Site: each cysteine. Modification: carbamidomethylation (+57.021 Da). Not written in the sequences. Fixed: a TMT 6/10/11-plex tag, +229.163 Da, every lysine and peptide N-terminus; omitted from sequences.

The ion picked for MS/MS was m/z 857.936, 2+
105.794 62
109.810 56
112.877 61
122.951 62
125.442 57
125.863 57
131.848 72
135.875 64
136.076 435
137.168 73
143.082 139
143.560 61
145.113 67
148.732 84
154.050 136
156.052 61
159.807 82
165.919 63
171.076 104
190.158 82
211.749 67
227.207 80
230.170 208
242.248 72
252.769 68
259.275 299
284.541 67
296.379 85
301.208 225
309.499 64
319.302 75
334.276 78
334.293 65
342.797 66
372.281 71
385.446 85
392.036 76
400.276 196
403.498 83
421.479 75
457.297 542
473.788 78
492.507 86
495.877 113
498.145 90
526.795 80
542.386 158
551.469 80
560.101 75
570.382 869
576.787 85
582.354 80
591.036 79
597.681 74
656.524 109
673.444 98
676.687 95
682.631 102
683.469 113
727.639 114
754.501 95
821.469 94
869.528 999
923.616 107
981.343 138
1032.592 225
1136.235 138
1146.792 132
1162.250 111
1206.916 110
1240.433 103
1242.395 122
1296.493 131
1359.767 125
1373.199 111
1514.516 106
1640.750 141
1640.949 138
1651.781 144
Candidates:
  AVGIIADYLESM(ox)GM: probable, 95%
  AVGIIADYLESMGM(ox): unlikely, 5%
Same sequence; the site is what is uncertain.
Modified residues: oxidation on M12 | Share of listed intensity explained: 40% | Backbone bonds with an ion: 8 of 13 | Residues whose order the peaks leave open: L9-M14
Peak identities under the best match:
- Imm-Y, 136.076
- whole tag, 230.170
- b1, 301.208
- a2, 372.281
- b2, 400.276
- b3, 457.297
- a4, 542.386
- b4, 570.382
- b5, 683.469
- b6, 754.501
- b7, 869.528
- b8, 1032.592

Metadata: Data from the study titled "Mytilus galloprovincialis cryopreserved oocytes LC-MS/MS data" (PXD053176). The biological material was derived from Mytilus galloprovincialis. Experimental condition: material: oocytes; multiplexed conditions: seawater control, DMSO 1.5 M, ethylene glycol 1.5 M, each cryoprotectant with flash freezing or monitored slow freezing; fraction: 5. Protease used: trypsin. The instrument in this experiment was LTQ Orbitrap Elite.